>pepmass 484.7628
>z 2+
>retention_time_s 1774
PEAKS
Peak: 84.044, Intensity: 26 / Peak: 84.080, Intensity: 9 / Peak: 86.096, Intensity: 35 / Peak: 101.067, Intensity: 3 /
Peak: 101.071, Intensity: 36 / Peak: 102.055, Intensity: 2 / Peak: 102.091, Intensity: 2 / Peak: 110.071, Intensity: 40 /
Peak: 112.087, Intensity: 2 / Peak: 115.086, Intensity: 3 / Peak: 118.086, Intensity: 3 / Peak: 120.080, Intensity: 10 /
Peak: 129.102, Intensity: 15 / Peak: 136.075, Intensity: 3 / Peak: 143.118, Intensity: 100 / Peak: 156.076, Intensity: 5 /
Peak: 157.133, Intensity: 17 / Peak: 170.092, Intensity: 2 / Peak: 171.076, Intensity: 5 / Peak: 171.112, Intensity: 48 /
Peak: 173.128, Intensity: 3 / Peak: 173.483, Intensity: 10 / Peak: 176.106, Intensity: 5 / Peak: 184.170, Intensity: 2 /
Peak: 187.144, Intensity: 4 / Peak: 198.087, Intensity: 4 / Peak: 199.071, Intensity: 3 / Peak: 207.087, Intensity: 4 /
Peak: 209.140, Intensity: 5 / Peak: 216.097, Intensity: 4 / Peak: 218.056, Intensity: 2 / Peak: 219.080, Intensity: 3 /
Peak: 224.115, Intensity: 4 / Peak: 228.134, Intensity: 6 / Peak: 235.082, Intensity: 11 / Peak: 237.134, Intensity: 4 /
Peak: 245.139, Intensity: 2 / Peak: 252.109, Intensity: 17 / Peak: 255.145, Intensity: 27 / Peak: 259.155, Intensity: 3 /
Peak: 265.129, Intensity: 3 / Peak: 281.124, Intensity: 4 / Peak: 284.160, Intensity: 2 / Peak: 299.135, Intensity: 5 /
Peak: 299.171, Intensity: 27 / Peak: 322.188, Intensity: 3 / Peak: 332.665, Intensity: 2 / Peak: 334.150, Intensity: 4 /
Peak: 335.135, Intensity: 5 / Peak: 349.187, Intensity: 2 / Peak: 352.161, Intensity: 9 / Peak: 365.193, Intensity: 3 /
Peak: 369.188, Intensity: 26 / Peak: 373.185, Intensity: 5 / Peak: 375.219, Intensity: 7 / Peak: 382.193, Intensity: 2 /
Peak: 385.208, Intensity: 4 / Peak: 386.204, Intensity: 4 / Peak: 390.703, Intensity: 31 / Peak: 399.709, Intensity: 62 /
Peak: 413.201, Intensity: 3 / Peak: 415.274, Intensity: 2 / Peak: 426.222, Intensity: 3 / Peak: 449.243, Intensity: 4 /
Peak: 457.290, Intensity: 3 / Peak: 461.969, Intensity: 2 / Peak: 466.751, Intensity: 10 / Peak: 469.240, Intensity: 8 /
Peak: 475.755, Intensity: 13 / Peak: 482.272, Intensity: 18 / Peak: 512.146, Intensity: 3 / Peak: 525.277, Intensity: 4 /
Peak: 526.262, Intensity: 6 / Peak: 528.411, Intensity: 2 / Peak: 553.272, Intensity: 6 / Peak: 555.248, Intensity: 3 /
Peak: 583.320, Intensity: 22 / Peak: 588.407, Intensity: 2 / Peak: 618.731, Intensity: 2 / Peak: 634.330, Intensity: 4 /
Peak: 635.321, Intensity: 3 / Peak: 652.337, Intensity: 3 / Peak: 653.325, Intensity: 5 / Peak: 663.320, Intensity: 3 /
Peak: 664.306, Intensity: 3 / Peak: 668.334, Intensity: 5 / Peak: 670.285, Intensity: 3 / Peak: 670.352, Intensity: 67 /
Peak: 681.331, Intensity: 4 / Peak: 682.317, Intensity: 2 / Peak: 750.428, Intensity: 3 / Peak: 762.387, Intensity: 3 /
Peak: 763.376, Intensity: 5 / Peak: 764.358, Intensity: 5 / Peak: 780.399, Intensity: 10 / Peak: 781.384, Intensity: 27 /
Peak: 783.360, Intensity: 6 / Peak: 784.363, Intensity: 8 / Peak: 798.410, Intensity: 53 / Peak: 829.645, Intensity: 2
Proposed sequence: AVQSTINHV 0.99
Mods: none
Chemical formula: C41H69N13O14
Monoisotopic mass: 967.5087 Da
Bonds covered: 8 of 8
Peak annotations: 84.044 is imm. Q-NH3 | 86.096 is imm. L/I | 101.071 is imm. Q | 110.071 is imm. H | 118.086 is y1 | 143.118 is a2 | 171.112 is b2 | 198.087 is internal-QS-H2O | 216.097 is internal-QS | 224.115 is internal-NH-CO | 228.134 is internal-VQ | 237.134 is y2-H2O | 252.109 is internal-NH | 255.145 is y2 | 299.171 is b3 | 352.161 is y3-NH3 | 365.193 is internal-INH | 369.188 is y3 | 386.204 is b4 | 390.703 is y7-H2O²⁺ | 399.709 is y7²⁺ | 426.222 is b8²⁺ | 449.243 is y8²⁺ | 469.240 is b5-H2O | 475.755 is precursor-H2O²⁺ | 482.272 is y4 | 583.320 is y5 | 652.337 is y6-H2O | 653.325 is y6-NH3 | 670.352 is y6 | 780.399 is y7-H2O | 781.384 is y7-NH3 | 798.410 is y7

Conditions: Origin (species): Homo sapiens. The sample: run type: fraction series; strain: SK-N-MC expressing HLA-A*02:01; material: cells; health: Ewing sarcoma; treatment: interferon gamma; dose: 100 IU/mL; time: 24 h; extract: HLA class I peptides (bb7.2 immunoprecipitation); fraction: 1. Sample preparation did not include digestion with a protease. The measurements used Orbitrap Fusion as the mass spectrometer and HCD for fragmentation.